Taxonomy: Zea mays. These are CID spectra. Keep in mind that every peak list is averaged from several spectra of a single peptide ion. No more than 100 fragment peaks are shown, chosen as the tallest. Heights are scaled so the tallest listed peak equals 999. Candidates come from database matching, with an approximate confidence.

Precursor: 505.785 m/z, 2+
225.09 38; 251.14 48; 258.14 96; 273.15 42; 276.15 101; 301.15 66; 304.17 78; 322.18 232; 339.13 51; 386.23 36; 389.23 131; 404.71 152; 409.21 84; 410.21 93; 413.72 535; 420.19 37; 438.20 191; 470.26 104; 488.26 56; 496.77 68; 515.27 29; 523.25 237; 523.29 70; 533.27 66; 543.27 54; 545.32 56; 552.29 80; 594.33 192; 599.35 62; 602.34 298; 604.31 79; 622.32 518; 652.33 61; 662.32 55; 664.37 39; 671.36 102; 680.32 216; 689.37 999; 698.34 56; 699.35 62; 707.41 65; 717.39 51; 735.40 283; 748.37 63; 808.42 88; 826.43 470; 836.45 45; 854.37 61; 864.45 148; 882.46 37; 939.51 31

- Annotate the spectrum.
  y_2 at 276.15 | y_3 at 389.23 | y_5 at 545.32 | y_6 at 602.34 | y_7 at 689.37 | y_8 at 826.43 | y_8++ at 413.72 | y_9 at 939.51 | y_9++ at 470.26 | b_3 at 322.18 | b_4 at 409.21 | b_6 at 523.25 | b_7 at 622.32 | b_8 at 735.40 | b_9 at 864.45 | y_2-H2O at 258.14 | y_7-H2O at 671.36 | y_8-H2O at 808.42 | y_8-H2O++ at 404.71 | b_3-H2O at 304.17 | b_7-H2O at 604.31 | b_8-H2O at 717.39 | a_7 at 594.33 | a_8 at 707.41 | a_9 at 836.45 | p-H2O++ at 496.77 | internal HS at 225.09 | internal LH at 251.14 | internal SGGV at 301.15 | internal HSGG at 339.13

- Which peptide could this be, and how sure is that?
  ALHSGGVLEK
Probability: 0.99

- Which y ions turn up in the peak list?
  y2, y3, y5, y6, y7, y8 and y9.

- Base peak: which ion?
  The peak at m/z 689.37 is the ion y_7, which here means the last 7 residues (SGGVLEK), charge 1+.

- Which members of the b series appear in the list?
  b3, b4, b6, b7, b8 and b9.

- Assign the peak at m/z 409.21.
  The peak at m/z 409.21 is assigned to b_4, which represents the first 4 residues (ALHS), charge 1+.